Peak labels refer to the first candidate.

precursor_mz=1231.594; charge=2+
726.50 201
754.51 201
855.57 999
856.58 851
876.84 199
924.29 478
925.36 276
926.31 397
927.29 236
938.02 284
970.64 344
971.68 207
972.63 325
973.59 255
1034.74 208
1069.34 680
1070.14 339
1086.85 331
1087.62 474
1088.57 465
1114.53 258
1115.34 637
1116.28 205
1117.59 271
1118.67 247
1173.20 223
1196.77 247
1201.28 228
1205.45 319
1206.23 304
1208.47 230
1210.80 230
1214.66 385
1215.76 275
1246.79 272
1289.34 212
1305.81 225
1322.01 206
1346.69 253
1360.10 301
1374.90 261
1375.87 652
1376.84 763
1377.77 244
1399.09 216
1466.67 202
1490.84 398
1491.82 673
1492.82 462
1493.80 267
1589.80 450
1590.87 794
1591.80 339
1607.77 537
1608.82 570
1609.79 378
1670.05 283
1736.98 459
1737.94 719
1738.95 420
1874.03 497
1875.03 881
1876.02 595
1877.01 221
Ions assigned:
mz,ion
726.50,b7
754.51,y7
855.57,y8
970.64,y9
971.68,y9 M+1
972.63,b9
973.59,b9 M+1
1087.62,b10
1117.59,y10
1246.79,y11
1375.87,y12
1490.84,y13
1589.80,y14
1607.77,b14
1608.82,b14 M+1
1736.98,y15
1874.03,y16
Proposed sequence: FSGPTVHFVDEEFDTGPILAQR
Reliability: firm, 99%
PTMs: none | Elemental formula: C112H164N28O35 | Theoretical neutral mass: 2461.1914 Da | Cleavages seen: 10 of 21 | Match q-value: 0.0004 | Protein: phosphoribosylglycinamide formyltransferase 1 (CHLRE_12g550700v5, A0A2K3D664) | Protein's organism: Chlamydomonas reinhardtii | Precursor neutral mass: 2461.173 Da

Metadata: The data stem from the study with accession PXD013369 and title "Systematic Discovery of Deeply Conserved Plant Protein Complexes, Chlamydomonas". The sample was prepared from Chlamydomonas reinhardtii. The sample: run type: fraction series; strain: UTEX 2337 (cell wall-less); material: whole cells; extract: nuclear extract (CelLytic PN kit); method: size exclusion fractionation (BioSep-SEC-s4000), Orbitrap Fusion; fraction: 34. The proteins were cleaved with trypsin. The fragment scans are low resolution (about ±0.5 m/z).